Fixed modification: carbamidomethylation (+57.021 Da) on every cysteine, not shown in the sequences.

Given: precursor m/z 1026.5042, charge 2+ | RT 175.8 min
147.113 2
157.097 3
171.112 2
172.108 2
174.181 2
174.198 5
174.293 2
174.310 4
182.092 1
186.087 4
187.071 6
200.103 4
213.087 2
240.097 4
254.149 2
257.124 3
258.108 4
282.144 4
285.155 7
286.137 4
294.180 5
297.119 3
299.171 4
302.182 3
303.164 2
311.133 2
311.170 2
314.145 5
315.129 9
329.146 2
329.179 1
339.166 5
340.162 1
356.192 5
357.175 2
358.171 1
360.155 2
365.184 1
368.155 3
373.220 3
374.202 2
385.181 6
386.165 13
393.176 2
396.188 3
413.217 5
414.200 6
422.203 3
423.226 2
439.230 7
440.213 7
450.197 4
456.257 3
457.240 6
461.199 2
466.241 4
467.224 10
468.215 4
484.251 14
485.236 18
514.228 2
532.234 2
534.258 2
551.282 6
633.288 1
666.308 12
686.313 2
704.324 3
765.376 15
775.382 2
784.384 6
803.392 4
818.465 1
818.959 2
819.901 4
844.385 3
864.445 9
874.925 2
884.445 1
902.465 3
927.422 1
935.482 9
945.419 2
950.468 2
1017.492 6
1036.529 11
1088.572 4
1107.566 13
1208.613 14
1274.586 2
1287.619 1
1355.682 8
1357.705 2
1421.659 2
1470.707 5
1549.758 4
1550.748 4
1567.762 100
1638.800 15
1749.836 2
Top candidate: VGQQ[+0.9840]APDFTATAVVDQEFK (45%); or VGQ[+0.9840]QAPDFTATAVVDQEFK (30%); or VGQQAPDFTATAVVDQEFK isolated at M+1 (20%)
Ion assignments (top candidate): 147.11 y1, 294.18 y2, 423.23 y3, 551.28 y4, 666.31 y5, 765.38 y6, 864.45 y7, 935.48 y8, 1036.53 y9, 1107.57 y10, 1208.61 y11, 1355.68 y12, 1470.71 y13, 1567.76 y14, 784.38 y14^2+, 1638.80 y15, 819.90 y15^2+, 157.10 b2, 285.16 b3, 414.20 b4, 485.24 b5, 844.39 b8, 1287.62 b13, 534.26 y4-NH3, 1549.76 y14-H2O, 1550.75 y14-NH3, 775.38 y14-H2O^2+, 1749.84 y16-H2O, 396.19 b4-H2O, 467.22 b5-H2O, 927.42 b9-H2O, 457.24 a5, 1017.49 p-H2O^2+, 171.11 int AV, 186.09 int GQ, 213.09 int PD, 258.11 int QQ[+0.9840], 315.13 int GQQ[+0.9840], 329.15 int QQ[+0.9840]A, 360.16 int PDF, 386.17 int GQQ[+0.9840]A, 461.20 int PDFT, 633.29 int PDFTAT

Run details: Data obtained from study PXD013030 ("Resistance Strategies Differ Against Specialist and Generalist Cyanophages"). Experimental condition: organism: Synechococcus; treatment: uninfected. Cleaved with trypsin. MS2 spectra: HCD, acquired on Q Exactive.